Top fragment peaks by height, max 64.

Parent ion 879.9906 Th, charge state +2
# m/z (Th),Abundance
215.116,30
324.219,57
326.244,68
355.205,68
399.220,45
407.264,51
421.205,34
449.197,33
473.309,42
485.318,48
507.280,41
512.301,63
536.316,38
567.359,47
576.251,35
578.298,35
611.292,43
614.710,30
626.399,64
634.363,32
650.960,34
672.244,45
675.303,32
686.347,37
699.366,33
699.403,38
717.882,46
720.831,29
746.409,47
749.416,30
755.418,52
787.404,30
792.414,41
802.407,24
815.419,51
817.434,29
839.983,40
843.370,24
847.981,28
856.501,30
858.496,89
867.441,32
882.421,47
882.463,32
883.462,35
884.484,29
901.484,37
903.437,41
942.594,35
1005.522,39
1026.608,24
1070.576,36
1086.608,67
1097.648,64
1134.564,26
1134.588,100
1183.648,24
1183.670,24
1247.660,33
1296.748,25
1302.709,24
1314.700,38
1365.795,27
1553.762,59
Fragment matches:
399.220	b4
512.301	b5
847.981	p-64(2+)
858.496	y8
883.462	b8-18
901.484	b8
1005.522	y9
1070.576	y10-64
1134.588	y10
1247.660	y11
1296.748	y12-64
Match: GIDIIIEM(ox)LANVNLSK
Chance of being right: 90%
Calculated monoisotopic mass: 1757.9597 Da | Error: +3.9 ppm | Bonds covered: 5 of 15 | Species: Homo sapiens | Measured neutral mass: 1757.967 Da | Stretches of unproven order: G1-I4, L9-K16

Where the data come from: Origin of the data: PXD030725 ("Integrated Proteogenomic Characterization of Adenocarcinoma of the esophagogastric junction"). Derived from Homo sapiens. Recorded for this sample: material: esophagogastric junction tissue. Protein digestion was performed with trypsin. Recorded on autoflex.